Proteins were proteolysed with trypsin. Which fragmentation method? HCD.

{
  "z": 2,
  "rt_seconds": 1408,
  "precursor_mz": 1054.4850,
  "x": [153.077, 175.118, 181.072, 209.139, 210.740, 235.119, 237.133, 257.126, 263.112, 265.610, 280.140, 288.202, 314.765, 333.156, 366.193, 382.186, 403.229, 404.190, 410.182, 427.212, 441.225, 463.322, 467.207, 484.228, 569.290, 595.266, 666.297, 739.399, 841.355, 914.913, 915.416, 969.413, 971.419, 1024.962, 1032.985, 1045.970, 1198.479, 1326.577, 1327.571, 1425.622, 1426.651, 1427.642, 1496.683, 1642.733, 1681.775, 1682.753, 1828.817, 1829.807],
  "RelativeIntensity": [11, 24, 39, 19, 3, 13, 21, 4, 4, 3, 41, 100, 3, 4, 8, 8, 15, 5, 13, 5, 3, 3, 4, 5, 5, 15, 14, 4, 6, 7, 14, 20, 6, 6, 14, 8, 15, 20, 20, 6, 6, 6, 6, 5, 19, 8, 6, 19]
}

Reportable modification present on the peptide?
Yes, record carbamylation on the N-terminus and carbamidomethylation on C12.

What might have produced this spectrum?
(carb)-HVFGQAVKNDQC(cam)YDDIR - confident

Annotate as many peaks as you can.
a1 at 153.077, y1 at 175.118, b1 at 181.072, GQA internal at 257.126, b2 at 280.140, y2 at 288.202, FGQ internal at 333.156, y3 at 403.229, FGQA internal at 404.190, b3 at 427.212, b4 at 484.228, b5-17 at 595.266, b6-17 at 666.297, y6 at 841.355, y15^2+ at 914.913, y15^2+ isotope at 915.416, y7 at 969.413, precursor-17^2+ at 1045.970, y9 at 1198.479, y10 at 1326.577, y10 isotope at 1327.571, y11 at 1425.622, b12 at 1427.642, y12 at 1496.683, y14 at 1681.775, y15 at 1828.817

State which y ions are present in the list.
y1, y2, y3, y6, y7, y9, y10, y11, y12, y14 and y15.

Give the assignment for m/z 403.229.
That peak, m/z 403.229, is y3: the last 3 residues (DIR), charge 1+.

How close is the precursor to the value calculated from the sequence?
Theory gives m/z 1054.4843; the error is then +0.6 ppm.

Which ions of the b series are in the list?
b1, b2, b3, b4 and b12.